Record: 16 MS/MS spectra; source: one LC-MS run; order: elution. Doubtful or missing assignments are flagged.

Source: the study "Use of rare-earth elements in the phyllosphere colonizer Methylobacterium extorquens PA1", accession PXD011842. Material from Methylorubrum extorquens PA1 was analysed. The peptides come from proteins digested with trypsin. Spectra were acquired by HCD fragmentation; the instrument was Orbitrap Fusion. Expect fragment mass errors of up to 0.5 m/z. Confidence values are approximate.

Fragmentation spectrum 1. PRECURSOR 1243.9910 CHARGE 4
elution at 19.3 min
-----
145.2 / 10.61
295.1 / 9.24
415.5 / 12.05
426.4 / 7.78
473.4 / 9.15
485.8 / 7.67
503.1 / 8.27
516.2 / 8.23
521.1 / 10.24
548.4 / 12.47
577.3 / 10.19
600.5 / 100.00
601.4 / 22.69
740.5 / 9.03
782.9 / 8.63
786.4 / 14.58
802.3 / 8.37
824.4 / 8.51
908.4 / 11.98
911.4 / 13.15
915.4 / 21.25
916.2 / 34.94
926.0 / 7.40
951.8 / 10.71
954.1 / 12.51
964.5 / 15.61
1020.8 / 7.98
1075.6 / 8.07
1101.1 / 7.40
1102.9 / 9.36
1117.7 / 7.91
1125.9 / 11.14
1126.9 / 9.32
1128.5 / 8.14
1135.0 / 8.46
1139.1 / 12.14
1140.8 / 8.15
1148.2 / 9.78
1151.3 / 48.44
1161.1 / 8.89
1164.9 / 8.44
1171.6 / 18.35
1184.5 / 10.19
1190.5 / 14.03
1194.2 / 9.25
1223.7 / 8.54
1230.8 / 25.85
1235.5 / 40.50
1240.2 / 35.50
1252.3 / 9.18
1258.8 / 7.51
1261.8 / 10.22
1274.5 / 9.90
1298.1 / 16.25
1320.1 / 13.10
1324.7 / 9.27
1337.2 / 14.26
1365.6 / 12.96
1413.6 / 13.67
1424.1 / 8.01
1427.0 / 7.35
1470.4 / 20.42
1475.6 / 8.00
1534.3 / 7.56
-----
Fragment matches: none made
Peptide matches: unknown
Precursor neutral mass: 4971.935 Da

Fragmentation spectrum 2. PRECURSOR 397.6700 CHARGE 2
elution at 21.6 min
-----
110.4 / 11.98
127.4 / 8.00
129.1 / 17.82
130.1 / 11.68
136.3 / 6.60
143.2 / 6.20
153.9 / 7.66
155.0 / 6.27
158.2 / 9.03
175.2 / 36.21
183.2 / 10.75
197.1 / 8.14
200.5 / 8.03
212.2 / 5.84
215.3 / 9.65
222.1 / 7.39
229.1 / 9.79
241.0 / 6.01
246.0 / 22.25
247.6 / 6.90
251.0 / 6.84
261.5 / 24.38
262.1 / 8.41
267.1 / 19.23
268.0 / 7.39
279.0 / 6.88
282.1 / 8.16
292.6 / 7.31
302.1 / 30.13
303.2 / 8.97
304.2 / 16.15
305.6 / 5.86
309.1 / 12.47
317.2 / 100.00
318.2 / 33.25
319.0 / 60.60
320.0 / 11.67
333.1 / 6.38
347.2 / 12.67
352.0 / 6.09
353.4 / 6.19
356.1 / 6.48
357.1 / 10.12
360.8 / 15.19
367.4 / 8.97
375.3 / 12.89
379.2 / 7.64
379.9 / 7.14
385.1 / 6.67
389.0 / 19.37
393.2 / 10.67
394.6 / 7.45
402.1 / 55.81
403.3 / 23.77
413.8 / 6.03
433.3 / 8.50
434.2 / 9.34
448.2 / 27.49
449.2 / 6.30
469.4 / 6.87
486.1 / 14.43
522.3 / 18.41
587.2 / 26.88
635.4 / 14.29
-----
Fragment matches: none made
Peptide matches: no confident match
Precursor neutral mass: 793.325 Da

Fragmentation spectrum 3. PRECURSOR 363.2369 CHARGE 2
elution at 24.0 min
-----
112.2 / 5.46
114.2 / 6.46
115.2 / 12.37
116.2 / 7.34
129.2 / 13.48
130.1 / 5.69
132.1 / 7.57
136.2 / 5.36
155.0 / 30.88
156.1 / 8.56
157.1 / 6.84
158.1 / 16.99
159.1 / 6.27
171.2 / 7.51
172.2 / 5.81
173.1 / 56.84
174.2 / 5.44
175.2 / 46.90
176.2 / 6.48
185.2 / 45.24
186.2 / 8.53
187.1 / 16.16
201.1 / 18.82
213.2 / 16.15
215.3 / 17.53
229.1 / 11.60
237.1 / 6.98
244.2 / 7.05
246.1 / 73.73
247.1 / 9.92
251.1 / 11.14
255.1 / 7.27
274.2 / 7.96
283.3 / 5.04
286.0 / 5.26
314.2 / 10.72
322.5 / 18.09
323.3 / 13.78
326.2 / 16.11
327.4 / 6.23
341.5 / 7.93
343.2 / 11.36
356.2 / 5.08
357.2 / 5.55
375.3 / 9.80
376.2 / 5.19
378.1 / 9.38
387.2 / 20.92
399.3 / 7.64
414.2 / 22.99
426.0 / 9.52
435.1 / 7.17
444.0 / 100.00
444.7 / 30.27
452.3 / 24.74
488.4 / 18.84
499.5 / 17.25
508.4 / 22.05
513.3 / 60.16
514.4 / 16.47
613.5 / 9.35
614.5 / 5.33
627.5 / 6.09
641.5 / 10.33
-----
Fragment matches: y1 (175.2), y2 (246.1), y3 (343.2), y4 (414.2), y5 (513.3), b2 (213.2), y1-NH3 (158.1), y2-NH3 (229.1), y3-NH3 (326.2), a2 (185.2), y5 isotope (514.4)
Peptide matches:
#1 LVVAPAR	85%
Mass error: -0.4 ppm
Backbone bonds with an ion: 5 of 6
Precursor neutral mass: 724.459 Da

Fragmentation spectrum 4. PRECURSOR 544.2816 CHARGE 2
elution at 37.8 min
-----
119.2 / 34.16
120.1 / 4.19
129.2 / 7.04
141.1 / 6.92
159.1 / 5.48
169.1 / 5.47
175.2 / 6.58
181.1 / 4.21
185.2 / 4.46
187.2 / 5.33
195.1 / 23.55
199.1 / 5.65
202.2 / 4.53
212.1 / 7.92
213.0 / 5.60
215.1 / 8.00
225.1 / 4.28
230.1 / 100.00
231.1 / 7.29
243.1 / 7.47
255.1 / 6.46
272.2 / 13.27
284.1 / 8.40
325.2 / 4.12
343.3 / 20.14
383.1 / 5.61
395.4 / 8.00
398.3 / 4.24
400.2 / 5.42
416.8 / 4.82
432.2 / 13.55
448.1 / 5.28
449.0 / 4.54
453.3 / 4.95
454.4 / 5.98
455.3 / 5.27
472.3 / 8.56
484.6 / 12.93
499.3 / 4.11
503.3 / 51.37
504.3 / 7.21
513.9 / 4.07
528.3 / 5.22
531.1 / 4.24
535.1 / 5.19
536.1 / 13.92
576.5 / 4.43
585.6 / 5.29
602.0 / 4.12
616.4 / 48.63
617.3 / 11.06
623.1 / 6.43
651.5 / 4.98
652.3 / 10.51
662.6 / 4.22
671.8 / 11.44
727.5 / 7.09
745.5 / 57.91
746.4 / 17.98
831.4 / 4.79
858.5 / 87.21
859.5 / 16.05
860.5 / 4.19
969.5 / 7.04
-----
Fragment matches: none made
Peptide matches: none found
Precursor neutral mass: 1086.549 Da

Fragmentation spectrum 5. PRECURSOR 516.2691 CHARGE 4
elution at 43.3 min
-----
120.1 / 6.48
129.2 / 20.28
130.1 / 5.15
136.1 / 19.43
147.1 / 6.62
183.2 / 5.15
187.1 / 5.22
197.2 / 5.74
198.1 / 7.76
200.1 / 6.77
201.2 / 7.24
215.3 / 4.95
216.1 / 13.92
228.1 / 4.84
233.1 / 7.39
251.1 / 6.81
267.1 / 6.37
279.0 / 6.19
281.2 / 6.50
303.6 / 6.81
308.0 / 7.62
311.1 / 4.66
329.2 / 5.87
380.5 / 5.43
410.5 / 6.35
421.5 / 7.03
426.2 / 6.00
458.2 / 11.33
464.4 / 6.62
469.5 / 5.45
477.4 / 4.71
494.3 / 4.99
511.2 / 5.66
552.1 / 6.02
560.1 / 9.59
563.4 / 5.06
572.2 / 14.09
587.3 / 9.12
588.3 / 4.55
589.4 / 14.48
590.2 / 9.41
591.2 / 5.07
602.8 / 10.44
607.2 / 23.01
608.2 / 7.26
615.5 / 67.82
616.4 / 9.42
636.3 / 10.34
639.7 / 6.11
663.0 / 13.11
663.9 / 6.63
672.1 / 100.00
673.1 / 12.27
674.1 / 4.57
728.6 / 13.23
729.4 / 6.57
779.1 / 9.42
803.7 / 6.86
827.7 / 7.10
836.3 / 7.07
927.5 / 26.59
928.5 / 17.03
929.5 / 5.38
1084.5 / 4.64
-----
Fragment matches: none made
Peptide matches: no reliable match
Precursor neutral mass: 2061.047 Da

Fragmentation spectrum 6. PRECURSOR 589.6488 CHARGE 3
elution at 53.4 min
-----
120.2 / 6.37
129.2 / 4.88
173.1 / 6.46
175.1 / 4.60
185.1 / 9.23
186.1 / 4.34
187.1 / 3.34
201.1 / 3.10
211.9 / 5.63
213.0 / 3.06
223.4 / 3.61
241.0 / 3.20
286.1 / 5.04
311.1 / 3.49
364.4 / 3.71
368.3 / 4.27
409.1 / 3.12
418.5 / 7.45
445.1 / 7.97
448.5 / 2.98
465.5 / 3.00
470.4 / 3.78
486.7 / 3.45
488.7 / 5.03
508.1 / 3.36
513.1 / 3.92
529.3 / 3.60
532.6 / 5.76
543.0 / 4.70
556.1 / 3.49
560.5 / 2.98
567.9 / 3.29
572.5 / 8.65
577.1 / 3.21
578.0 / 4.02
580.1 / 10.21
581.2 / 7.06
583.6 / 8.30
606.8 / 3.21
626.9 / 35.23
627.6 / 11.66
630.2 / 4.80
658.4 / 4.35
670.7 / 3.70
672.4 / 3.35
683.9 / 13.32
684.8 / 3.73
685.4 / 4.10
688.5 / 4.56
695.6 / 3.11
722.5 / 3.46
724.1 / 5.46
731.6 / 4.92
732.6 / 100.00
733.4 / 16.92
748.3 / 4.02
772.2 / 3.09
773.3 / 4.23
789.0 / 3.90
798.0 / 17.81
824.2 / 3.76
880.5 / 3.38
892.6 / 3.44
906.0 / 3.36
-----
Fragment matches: y1 (175.1), y5 (572.5), y10++ (543.0), y13++ (683.9), y14++ (732.6), y15++ (798.0), b2 (173.1), y12++ or b13++ (626.9), p-H2O+++ (583.6)
Peptide matches:
#1 ATMPNPAGALRDGQLVR	98%
Mass error: -0.7 ppm
Backbone bonds with an ion: 6 of 16
Precursor neutral mass: 1765.925 Da

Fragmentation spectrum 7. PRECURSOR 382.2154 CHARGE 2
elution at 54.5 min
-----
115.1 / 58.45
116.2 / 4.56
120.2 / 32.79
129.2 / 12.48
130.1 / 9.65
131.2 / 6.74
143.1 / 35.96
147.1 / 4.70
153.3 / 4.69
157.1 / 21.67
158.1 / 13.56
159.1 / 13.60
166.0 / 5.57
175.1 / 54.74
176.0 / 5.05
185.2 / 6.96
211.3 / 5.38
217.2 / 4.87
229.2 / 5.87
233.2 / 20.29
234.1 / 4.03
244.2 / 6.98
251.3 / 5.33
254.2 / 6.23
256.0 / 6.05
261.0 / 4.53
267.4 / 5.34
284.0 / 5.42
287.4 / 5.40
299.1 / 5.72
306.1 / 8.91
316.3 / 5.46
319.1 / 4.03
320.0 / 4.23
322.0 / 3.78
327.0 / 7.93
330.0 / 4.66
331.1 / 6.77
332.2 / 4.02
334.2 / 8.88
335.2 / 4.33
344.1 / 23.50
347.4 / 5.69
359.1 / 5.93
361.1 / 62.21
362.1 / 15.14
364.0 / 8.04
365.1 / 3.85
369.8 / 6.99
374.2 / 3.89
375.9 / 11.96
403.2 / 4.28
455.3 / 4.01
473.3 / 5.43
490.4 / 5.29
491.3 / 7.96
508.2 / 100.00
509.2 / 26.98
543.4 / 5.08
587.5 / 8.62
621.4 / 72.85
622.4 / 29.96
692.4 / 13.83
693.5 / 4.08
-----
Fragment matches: y1 (147.1), y4 (508.2), y5 (621.4), y6 (692.4), b2 (143.1), b3 (256.0), y1-H2O (129.2), y4-H2O (490.4), y4-NH3 (491.3), a2 (115.1), y4 isotope (509.2), y5 isotope (622.4), y6 isotope (693.5)
Peptide matches:
#1 AAISHHK	60%
Precursor neutral mass: 762.416 Da

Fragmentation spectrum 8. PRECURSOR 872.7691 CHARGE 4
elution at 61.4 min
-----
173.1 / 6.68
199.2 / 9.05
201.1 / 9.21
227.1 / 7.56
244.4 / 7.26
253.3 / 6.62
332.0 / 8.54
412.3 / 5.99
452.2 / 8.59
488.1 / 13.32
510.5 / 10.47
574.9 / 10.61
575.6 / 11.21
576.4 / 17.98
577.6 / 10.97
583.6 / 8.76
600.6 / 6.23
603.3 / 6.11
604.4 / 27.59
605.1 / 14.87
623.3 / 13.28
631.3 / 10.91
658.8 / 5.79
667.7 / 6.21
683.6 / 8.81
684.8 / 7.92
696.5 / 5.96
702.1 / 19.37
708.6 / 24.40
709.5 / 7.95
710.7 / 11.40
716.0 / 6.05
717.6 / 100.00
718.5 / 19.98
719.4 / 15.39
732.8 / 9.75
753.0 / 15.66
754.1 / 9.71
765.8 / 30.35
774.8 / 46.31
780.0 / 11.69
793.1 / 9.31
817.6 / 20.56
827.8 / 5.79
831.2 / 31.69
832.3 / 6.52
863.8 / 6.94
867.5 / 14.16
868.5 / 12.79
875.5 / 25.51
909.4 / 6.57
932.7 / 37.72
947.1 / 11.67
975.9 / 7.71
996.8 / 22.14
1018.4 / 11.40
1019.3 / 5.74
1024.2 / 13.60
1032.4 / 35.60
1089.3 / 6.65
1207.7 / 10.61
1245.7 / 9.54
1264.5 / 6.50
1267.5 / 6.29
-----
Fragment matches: none made
Peptide matches: unassigned
Precursor neutral mass: 3487.047 Da

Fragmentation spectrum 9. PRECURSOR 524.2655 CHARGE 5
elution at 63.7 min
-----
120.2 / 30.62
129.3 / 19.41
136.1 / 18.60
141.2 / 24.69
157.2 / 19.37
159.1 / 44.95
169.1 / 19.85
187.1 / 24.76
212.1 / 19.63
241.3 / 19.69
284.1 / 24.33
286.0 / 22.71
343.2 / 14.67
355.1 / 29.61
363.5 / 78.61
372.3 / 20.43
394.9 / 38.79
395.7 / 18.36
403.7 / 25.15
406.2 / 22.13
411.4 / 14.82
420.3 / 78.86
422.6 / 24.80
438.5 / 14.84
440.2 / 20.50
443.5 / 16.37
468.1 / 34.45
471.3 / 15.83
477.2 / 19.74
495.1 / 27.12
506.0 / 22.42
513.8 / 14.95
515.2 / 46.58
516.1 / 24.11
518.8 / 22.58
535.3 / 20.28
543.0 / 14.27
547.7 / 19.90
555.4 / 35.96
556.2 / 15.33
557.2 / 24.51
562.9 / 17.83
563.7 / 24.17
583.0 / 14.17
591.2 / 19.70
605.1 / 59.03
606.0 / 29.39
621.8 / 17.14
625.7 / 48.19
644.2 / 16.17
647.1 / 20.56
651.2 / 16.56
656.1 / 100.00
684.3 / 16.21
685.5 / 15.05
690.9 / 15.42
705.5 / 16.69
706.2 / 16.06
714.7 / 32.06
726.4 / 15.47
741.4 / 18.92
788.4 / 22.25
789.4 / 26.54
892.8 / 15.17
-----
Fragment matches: y5 (555.4), y6 (741.4), y11++ (605.1), b6 (726.4), b6++ (363.5), b7++ (420.3), b10++ (562.9), b12++ (656.1), b13++ (705.5), b15++ (789.4), imm(W) (159.1)
Peptide matches:
#1 TRSEHDLLGDGEVPADALWGIHTK	95%
Mass error: -0.8 ppm
Backbone bonds with an ion: 8 of 23
Precursor neutral mass: 2616.291 Da

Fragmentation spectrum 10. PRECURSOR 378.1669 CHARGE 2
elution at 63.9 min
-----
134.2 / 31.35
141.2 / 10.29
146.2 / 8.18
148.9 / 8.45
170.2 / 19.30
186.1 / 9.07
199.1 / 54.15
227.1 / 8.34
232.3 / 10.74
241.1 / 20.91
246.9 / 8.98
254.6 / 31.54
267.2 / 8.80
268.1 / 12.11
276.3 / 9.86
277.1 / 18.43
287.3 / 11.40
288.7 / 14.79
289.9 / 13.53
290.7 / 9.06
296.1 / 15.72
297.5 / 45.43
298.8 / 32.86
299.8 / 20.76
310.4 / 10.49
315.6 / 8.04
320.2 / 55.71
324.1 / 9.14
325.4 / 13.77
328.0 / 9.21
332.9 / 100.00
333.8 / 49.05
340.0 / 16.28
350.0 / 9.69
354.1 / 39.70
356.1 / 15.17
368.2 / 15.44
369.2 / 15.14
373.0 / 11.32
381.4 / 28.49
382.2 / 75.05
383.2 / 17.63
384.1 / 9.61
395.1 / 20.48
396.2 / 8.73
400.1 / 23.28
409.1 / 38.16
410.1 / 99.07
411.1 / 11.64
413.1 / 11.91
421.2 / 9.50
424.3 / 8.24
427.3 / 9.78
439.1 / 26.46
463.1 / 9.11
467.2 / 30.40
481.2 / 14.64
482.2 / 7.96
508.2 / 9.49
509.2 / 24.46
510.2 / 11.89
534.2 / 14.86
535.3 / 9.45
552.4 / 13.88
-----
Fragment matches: none made
Peptide matches: no peptide assigned
Precursor neutral mass: 754.319 Da

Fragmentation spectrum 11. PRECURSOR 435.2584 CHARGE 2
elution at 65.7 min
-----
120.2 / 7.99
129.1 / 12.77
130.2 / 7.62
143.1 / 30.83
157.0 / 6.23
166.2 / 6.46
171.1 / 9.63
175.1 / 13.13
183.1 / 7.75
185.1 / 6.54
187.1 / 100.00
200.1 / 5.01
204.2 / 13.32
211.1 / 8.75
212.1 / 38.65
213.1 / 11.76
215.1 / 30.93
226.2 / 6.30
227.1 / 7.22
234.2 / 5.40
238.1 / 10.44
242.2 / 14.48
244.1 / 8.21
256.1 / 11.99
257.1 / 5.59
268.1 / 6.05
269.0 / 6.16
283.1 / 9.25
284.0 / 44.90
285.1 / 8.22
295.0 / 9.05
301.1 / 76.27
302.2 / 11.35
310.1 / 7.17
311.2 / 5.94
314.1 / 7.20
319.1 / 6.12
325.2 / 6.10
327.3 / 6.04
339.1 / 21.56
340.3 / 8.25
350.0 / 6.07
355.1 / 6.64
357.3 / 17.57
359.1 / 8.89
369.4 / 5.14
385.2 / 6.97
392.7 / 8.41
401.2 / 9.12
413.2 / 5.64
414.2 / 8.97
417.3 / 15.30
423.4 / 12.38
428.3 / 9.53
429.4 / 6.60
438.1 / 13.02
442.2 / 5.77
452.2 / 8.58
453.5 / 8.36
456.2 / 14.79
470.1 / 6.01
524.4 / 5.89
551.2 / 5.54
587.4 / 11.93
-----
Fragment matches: y2 (204.2), y3 (301.1), y4 (414.2), b2 (215.1), b3 (314.1), b4 (385.2), b5 (456.2), y3-H2O (283.1), a2 (187.1)
Peptide matches:
#1 TLVAALPNA	80%
Precursor neutral mass: 868.502 Da

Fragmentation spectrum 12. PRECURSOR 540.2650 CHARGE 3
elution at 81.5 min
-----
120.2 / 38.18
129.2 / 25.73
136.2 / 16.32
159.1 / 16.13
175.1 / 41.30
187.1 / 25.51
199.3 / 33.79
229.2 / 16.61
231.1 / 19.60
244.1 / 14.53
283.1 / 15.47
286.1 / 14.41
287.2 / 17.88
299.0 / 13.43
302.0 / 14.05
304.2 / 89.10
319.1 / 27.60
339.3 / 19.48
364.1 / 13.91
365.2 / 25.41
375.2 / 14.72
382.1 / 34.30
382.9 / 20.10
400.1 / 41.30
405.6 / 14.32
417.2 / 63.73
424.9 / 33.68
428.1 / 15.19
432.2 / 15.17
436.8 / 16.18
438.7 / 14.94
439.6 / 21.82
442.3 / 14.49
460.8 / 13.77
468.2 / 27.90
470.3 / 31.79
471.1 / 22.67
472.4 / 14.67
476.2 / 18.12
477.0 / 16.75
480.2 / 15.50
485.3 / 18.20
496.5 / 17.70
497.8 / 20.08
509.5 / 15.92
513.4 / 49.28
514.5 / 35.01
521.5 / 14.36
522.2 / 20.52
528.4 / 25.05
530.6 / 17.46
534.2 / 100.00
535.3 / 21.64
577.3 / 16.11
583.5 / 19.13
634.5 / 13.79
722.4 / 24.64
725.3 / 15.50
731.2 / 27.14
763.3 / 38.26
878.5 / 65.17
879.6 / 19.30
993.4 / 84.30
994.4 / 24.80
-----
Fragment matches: y1 (175.1), y3 (375.2), y4 (522.2), y6 (722.4), b2 (287.2), b3 (400.1), y2-H2O (244.1), p-H2O+++ (534.2)
Peptide matches:
#1 [Acetyl]-MLLVDADPEAM[Oxidation]ISR	45%
Precursor neutral mass: 1617.773 Da

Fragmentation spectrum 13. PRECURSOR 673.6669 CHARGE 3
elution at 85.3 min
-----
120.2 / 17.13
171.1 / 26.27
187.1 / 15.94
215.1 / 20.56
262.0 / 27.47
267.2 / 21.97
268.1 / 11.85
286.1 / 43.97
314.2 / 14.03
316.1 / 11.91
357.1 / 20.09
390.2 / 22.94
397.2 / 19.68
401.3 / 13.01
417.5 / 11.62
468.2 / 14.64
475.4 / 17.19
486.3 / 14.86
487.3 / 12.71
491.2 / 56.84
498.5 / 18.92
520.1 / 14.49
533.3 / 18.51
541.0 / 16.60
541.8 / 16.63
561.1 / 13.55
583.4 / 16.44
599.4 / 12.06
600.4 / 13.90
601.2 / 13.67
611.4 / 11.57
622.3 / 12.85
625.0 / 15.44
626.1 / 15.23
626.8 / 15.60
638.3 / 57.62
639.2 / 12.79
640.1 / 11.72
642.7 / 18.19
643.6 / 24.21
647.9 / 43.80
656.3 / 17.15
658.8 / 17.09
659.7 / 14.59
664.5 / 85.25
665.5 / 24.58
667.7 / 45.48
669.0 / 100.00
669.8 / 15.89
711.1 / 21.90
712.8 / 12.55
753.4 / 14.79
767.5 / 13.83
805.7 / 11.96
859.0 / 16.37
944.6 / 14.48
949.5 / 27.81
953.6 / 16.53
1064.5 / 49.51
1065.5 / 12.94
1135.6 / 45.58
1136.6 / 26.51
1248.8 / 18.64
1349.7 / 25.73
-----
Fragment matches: none made
Peptide matches: not identified
Precursor neutral mass: 2017.979 Da

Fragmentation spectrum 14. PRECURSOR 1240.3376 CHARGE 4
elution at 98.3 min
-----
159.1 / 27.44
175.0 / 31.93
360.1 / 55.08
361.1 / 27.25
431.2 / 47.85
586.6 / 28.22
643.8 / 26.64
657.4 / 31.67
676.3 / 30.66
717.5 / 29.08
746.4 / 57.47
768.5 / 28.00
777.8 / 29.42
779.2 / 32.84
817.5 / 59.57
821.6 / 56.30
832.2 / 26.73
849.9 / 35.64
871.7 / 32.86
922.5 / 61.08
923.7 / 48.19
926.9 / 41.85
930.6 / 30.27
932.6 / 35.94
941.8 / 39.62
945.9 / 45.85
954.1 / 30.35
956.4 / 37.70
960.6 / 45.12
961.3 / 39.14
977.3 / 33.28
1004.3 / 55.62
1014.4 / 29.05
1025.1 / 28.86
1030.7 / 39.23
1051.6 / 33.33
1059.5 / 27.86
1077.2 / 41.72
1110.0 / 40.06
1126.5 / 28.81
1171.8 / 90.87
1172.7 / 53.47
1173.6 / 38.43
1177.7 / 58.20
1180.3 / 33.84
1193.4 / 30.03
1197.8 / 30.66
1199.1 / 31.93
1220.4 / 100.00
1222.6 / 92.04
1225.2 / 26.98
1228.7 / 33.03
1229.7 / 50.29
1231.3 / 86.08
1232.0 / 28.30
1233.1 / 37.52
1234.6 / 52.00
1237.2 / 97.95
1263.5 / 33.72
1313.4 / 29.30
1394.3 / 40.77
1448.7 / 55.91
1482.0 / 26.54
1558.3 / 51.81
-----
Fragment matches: none made
Peptide matches: no confident match
Precursor neutral mass: 4957.321 Da

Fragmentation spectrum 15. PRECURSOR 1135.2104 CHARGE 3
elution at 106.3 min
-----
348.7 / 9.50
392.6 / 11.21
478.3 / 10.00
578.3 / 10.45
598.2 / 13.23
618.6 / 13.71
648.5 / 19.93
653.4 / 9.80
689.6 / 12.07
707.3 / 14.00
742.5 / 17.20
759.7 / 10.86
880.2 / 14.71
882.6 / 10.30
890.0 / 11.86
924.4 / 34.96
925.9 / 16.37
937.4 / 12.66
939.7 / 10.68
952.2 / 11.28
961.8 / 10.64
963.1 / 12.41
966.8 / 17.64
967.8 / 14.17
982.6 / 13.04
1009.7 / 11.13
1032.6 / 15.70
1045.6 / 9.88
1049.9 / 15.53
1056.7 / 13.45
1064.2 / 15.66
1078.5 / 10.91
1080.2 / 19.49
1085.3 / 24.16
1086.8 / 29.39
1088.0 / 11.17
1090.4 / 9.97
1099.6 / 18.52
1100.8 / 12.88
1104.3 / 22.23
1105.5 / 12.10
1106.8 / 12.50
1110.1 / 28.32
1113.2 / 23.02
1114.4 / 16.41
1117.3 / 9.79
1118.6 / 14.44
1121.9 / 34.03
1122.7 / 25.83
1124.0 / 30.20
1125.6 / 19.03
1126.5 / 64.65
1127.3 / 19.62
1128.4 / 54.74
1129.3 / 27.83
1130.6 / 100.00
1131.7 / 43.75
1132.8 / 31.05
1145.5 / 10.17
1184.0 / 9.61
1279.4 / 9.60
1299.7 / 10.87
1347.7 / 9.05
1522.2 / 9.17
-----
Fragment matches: none made
Peptide matches: no reliable match
Precursor neutral mass: 3402.609 Da

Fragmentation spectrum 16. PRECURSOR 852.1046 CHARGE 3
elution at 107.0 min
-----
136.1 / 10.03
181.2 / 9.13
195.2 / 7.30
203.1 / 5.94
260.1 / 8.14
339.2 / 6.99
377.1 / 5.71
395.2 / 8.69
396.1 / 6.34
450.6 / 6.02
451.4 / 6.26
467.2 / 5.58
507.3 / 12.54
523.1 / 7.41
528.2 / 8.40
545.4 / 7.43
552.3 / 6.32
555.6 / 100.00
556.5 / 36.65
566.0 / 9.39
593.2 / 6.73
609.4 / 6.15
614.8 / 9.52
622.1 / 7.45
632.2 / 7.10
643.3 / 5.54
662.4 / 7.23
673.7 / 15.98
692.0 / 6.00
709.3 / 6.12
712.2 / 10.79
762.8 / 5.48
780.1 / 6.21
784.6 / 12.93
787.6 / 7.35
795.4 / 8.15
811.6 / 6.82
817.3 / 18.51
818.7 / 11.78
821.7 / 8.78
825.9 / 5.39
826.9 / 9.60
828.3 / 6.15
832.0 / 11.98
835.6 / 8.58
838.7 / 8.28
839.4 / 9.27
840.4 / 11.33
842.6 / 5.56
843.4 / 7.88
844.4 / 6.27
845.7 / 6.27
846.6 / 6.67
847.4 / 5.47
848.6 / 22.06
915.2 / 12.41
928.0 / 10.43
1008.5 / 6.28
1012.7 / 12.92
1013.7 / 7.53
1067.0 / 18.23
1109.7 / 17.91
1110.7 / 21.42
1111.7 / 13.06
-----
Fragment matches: none made
Peptide matches: no confident match
Precursor neutral mass: 2553.292 Da